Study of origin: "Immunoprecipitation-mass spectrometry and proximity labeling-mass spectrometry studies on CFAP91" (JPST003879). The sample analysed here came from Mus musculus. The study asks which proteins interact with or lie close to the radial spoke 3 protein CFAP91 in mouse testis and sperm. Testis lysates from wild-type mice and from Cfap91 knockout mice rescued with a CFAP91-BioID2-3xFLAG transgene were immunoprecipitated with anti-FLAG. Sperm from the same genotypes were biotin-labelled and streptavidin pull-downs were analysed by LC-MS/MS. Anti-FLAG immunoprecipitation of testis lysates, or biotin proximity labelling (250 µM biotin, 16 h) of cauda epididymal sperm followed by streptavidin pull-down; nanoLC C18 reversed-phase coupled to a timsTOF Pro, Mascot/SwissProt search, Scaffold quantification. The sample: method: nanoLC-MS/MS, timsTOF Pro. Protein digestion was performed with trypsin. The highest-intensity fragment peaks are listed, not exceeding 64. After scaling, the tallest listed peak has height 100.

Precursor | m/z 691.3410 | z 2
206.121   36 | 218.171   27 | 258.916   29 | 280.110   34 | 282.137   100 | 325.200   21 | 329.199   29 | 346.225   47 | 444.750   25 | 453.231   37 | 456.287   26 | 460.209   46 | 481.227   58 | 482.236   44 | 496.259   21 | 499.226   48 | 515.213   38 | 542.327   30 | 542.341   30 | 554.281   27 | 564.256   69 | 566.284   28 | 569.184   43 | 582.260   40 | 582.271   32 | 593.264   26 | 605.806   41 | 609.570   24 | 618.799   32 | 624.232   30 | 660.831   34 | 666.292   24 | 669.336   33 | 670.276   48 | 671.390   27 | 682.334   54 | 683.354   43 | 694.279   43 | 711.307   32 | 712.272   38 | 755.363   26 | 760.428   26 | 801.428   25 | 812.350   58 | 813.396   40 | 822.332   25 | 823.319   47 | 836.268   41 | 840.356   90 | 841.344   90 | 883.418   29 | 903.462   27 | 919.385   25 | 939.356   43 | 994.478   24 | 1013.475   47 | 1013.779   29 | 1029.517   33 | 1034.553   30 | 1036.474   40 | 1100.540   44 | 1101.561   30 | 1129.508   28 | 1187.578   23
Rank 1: H(+57.02)SAQTEEPVQAK
Est. probability: 75%
Other candidates: (+57.02)-HSAQTEEPVQAK - 15%
These differ only in where the modification sits.
Organism: Mus musculus
Annotated peaks, assuming the first:
  542.327 y5
  564.256 b5-18
  582.260 b5
  682.334 p-18^2
  694.279 b6-17
  711.307 b6
  812.350 a7
  822.332 b7-18
  823.319 b7-17
  840.356 b7
  919.385 b8-18
  1029.517 y9
  1036.474 b9
  1100.540 y10
  1187.578 y11